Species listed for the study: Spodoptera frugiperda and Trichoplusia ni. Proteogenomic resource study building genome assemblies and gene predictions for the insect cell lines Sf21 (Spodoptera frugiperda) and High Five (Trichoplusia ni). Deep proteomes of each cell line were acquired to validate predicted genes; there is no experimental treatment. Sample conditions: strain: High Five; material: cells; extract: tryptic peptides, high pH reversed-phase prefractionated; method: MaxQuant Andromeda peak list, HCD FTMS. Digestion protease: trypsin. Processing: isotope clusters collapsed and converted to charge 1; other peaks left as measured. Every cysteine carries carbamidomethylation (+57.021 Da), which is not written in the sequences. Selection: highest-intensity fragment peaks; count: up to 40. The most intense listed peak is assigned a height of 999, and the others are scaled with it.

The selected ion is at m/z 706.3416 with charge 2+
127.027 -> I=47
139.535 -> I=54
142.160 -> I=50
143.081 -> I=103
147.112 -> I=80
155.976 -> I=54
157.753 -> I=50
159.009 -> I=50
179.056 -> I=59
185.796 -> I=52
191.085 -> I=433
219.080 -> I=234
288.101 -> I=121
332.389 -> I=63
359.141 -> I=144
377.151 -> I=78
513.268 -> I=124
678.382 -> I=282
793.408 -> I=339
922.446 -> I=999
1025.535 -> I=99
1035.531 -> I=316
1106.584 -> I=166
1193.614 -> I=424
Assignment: SMSAIEDSTTLTR
Match probability: 0.99
Lower-ranked matches: none close
PTMs: none
Calculated monoisotopic mass: 1410.6661 Da
Error: +1.8 ppm
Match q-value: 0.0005
Neutral mass: 1410.669 Da
Order not fixed by the main ion series: S1-M2, S8-R13
Annotation:
* 191.085 = a2
* 219.080 = b2
* 288.101 = b3-H2O
* 359.141 = b4-H2O
* 377.151 = b4
* 678.382 = y6
* 793.408 = y7
* 922.446 = y8
* 1035.531 = y9
* 1106.584 = y10
* 1193.614 = y11